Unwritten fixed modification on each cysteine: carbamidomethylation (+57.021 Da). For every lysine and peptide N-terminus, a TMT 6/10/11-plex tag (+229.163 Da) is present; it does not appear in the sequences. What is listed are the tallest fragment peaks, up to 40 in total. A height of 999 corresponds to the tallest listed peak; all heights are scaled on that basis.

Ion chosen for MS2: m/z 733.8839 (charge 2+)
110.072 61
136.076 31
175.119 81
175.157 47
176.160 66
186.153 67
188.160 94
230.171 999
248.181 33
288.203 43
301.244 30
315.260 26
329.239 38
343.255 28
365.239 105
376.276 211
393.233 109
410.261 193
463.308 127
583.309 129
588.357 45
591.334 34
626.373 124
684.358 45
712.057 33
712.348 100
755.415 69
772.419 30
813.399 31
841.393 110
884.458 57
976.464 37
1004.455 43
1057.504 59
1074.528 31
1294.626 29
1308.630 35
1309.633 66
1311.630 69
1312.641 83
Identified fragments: 376.276 y1 +K, 463.308 y2 +S, 626.373 y3 +Y, 755.415 y4 +E, 884.458 y5 +E, 1074.528 y6 +W[Trp->Kynurenin], 393.233 b1 +Y, 583.309 b2 +W[Trp->Kynurenin], 712.348 b3 +E, 841.393 b4 +E, 1004.455 b5 +Y, 1057.504 y6-NH3, 365.239 a1, 684.358 a3, 813.399 a4, 976.464 a5, 136.076 immonium Y, 230.171 cleaved tag
Shortlist: {"YW[Trp->Kynurenin]EEYSK": 0.90}
Mods: oxidation to kynurenine on W2
Mass error: +2.6 ppm
Intensity explained: 66%
Protein: Cullin-2 (Cul2, Q9D4H8)
Protein's organism: Mus musculus
Observed mass: 1465.753 Da
Order not shown by the fragments: none

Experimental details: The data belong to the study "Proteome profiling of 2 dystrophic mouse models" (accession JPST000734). Sample from Mus musculus. Sample details: strain: C57BL/6 background; material: tibialis anterior muscle; health: mixed: healthy and Duchenne muscular dystrophy models; time: 80 weeks of age; multiplexed genotypes: wild type, mdx, mdx52 (3 mice each); fraction: IEF fraction 53. Cleaved with trypsin. Run on Q Exactive, fragmented with HCD.